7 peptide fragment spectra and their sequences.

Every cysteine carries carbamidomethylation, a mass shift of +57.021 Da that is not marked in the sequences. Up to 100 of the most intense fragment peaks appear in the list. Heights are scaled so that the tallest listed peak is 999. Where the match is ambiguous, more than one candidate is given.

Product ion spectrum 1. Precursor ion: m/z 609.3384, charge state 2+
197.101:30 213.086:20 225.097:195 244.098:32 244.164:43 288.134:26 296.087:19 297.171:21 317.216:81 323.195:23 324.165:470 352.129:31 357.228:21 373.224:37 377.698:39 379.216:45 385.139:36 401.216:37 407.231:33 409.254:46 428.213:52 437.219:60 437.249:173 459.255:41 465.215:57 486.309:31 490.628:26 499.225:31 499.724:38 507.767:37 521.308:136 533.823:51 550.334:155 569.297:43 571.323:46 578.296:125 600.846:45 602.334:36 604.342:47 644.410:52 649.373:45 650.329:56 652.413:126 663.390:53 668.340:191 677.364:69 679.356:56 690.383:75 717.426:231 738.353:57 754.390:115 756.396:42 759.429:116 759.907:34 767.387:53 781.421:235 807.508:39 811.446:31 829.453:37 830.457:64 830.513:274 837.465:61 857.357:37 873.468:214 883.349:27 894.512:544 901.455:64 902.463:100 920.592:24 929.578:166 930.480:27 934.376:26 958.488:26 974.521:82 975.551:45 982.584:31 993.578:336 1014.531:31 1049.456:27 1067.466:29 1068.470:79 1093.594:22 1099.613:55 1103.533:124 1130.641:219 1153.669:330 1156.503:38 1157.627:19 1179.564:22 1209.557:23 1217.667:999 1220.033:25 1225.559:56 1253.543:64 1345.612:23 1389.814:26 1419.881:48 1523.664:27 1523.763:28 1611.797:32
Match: SHVLLM(+15.99)GFIGK, probability 99%
Peak annotations: 317.216 y3, 521.308 y5, 668.340 y6, 781.421 y7, 894.512 y8, 993.578 y9, 1130.641 y10, 225.097 b2, 324.165 b3, 437.249 b4, 550.334 b5, 754.390 b7, 377.698 b7++, 901.455 b8, 1014.531 b9, 507.767 b9++, 604.342 y6-CH4SO, 717.426 y7-CH4SO, 830.513 y8-CH4SO, 929.578 y9-CH4SO, 679.356 b6-H2O, 197.101 a2, 409.254 a4, 1217.667 parent, 352.129 M(+15.99)GF internal, 465.215 LM(+15.99)GF internal

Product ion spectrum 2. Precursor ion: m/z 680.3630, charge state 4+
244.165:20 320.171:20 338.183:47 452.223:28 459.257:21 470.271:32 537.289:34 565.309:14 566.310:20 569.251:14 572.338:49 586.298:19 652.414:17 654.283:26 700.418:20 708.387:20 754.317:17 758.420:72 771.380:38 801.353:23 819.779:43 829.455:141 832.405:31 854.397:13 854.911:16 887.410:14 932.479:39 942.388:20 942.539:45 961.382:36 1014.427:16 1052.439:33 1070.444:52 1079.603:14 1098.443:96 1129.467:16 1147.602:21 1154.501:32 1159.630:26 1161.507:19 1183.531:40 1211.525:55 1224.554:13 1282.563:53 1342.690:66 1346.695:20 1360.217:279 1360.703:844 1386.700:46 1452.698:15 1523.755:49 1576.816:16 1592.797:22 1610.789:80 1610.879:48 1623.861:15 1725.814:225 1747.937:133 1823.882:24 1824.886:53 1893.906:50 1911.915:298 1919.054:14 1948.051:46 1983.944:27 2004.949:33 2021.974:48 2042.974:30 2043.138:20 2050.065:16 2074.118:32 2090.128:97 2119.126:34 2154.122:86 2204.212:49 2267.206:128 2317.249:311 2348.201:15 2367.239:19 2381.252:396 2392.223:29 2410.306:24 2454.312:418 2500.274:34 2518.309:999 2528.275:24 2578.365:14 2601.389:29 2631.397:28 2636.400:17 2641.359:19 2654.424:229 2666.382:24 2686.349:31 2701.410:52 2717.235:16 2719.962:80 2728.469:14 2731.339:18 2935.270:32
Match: SIHNLPLIRPQRPFYDGPM(+15.99)PTPR, probability 90%
Peak annotations: 470.271 y4, 771.380 y7, 2154.122 y18, 2267.206 y19, 2381.252 y20, 2518.309 y21, 2631.397 y22, 338.183 b3, 452.223 b4, 565.309 b5, 1948.051 b16, 2090.128 y18-CH4SO, 2317.249 y20-CH4SO, 2454.312 y21-CH4SO, 320.171 b3-H2O, 758.420 b7-NH3

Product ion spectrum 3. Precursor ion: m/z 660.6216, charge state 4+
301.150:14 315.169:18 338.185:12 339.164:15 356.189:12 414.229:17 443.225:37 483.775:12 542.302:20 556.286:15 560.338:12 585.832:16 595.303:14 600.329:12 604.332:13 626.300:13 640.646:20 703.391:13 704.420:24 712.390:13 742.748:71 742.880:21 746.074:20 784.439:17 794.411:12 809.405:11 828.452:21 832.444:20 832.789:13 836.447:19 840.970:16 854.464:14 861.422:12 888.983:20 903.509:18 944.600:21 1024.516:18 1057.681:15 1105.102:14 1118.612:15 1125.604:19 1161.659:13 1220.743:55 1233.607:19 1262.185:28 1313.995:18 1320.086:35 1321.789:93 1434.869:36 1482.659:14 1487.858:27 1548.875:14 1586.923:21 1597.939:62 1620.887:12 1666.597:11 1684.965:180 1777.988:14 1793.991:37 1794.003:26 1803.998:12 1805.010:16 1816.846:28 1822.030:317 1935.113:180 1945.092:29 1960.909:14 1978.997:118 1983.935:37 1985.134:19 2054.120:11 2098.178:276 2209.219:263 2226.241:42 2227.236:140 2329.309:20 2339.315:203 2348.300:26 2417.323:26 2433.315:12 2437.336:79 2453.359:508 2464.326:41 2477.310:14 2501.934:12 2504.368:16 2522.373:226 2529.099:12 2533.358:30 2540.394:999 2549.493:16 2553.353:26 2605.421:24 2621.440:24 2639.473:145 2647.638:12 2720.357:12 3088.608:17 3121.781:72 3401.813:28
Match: VSNLQYLHSYLTYIKLSTAIRR, probability 99%
Peak annotations: 944.600 y8, 1057.681 y9, 1220.743 y10, 1321.789 y11, 1434.869 y12, 1597.939 y13, 1684.965 y14, 1822.030 y15, 1935.113 y16, 2098.178 y17, 2226.241 y18, 742.748 y18+++, 2339.315 y19, 2453.359 y20, 2540.394 y21, 301.150 b3, 414.229 b4, 1805.010 y15-NH3, 2209.219 y18-NH3, 1105.102 y18-NH3++, 1161.659 y19-NH3++, 2522.373 y21-H2O, 1262.185 y21-NH3++, 1024.516 b9-H2O, 2639.473 parent, 356.189 NLQ internal, 443.225 SNLQ internal

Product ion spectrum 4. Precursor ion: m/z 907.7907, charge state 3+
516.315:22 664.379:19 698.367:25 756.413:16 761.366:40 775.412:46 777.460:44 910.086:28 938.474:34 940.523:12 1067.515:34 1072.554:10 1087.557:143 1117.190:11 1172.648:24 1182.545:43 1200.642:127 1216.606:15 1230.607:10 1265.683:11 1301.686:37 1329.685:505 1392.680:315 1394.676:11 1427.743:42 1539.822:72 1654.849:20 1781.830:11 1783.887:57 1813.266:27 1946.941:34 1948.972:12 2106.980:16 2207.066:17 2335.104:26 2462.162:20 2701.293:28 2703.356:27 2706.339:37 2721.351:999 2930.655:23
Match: KHGLEVIYM(+15.99)IEPIDEYCVQQLK, probability 99%
Peak annotations: 516.315 y4, 775.412 y6, 938.474 y7, 1067.515 y8, 1182.545 y9, 1392.680 y11, 761.366 y12++, 1781.830 y14, 664.379 b6, 777.460 b7, 940.523 b8, 1087.557 b9, 1200.642 b10, 1329.685 b11, 1539.822 b13, 1654.849 b14, 1783.887 b15, 1946.941 b16, 2106.980 b17, 2462.162 b20, 1265.683 b11-CH4SO, 1172.648 a10, 1301.686 a11, 2721.351 parent

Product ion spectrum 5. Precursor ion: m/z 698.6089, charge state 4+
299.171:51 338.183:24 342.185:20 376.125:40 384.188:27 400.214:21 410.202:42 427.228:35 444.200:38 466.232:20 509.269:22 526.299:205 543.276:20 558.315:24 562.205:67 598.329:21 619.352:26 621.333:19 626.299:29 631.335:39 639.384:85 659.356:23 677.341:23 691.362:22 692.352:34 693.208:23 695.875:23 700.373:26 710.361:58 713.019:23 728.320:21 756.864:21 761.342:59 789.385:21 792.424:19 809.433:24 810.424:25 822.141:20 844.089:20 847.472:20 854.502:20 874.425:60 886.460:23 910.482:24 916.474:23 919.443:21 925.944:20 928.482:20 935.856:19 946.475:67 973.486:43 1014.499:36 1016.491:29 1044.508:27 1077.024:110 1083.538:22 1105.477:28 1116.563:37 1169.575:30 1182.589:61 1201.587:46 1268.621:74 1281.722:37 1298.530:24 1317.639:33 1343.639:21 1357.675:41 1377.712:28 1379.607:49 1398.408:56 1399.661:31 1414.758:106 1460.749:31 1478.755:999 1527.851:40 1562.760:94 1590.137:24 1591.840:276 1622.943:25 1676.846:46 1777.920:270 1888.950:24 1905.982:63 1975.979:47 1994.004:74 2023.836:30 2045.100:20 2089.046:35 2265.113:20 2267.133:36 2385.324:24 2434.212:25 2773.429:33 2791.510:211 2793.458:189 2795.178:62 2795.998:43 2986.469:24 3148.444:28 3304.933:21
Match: VQINAICSQWLPISHAVLAM(+15.99)VCHK, probability 99%
Peak annotations: 444.200 y3, 543.276 y4, 761.342 y6, 874.425 y7, 973.486 y8, 1268.621 y11, 691.362 y12++, 1478.755 y13, 1591.840 y14, 1777.920 y15, 1905.982 y16, 1077.024 y18++, 526.299 b5, 639.384 b6, 1014.499 b9, 810.424 y7-CH4SO, 626.299 y11-NH3++, 659.356 y12-CH4SO++, 1414.758 y13-CH4SO, 1460.749 y13-H2O, 1527.851 y14-CH4SO, 1888.950 y16-NH3, 1975.979 y17-NH3, 2089.046 y18-CH4SO, 509.269 b5-NH3, 1116.563 b20-NH3++, 299.171 INA internal, 338.183 ISH internal, 376.125 CSQ internal, 427.228 QINA internal, 562.205 CSQW internal

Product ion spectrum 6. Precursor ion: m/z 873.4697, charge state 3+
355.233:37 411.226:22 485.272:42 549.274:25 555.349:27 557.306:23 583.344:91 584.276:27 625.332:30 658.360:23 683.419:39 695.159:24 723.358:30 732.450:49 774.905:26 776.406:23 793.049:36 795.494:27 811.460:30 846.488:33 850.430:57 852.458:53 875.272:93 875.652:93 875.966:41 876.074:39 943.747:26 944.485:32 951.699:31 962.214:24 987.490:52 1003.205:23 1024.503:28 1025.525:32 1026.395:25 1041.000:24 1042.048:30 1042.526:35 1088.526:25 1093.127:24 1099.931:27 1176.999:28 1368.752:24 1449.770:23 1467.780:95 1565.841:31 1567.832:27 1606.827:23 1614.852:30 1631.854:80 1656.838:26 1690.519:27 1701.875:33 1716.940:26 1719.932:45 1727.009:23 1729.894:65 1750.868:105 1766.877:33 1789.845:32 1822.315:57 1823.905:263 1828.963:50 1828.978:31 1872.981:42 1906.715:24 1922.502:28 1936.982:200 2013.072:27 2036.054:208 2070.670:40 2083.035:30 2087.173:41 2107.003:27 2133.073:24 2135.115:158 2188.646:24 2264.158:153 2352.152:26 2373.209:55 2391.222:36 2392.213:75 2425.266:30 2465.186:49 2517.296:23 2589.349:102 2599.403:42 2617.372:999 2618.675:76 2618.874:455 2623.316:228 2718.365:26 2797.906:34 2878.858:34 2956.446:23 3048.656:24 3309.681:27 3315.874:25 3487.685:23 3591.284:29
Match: LLQEVVLGM(+15.99)CYLHSLNPPLLHR, probability 90%
Peak annotations: 732.450 y6, 846.488 y7, 1766.877 y14, 1823.905 y15, 1936.982 y16, 2036.054 y17, 2135.115 y18, 2264.158 y19, 2392.213 y20, 355.233 b3, 583.344 b5, 795.494 b7, 1872.981 y16-CH4SO, 555.349 a5

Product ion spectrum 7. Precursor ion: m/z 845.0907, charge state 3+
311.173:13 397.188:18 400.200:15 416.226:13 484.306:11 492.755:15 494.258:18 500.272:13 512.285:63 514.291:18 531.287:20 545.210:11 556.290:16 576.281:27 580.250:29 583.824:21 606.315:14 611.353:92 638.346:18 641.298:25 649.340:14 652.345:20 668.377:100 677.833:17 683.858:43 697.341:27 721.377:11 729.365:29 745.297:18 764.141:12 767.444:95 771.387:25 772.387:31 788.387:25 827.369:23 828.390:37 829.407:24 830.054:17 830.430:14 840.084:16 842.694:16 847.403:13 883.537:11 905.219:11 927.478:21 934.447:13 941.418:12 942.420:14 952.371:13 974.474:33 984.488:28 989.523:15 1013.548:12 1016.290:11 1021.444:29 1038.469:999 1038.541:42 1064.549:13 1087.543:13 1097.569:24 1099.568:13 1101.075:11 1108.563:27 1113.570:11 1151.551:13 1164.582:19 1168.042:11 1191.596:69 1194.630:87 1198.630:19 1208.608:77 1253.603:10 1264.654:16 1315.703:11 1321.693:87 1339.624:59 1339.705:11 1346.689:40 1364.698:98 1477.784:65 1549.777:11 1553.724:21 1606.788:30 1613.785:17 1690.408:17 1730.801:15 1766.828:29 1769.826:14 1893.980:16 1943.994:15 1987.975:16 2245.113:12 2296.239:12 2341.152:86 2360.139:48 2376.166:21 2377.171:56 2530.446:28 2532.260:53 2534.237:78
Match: GVPGPFLVCGPLSTLPNWM(+15.99)AEFK, probability 99%
Peak annotations: 494.258 y4, 641.298 y5, 827.369 y6, 941.418 y7, 1038.469 y8, 1151.551 y9, 576.281 y9++, 1339.624 y11, 1549.777 y13, 1606.788 y14, 1766.828 y15, 2377.171 y21, 311.173 b4, 668.377 b7, 767.444 b8, 927.478 b9, 984.488 b10, 1194.630 b12, 974.474 y8-CH4SO, 1021.444 y8-NH3, 2360.139 y21-NH3, 1364.698 b14-H2O, 1477.784 b15-H2O, 512.285 PGPFL internal, 611.353 PGPFLV internal, 745.297 PNWM(+15.99)AE internal, 942.420 y7 isotope

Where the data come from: Taxon: Mus musculus. The study examines the role of Lima1 in mouse embryos and pluripotent stem cells, including its control by the naive pluripotency circuit and its function in membrane blebbing and mitochondrial energetics. This proteomics dataset identifies potential Lima1 interactors by proximity-dependent biotinylation followed by enrichment of biotinylated peptides. Proteolytic enzyme: trypsin. Data were collected on timsTOF Pro. Charge deconvolution was applied to those fragments whose charge was readable.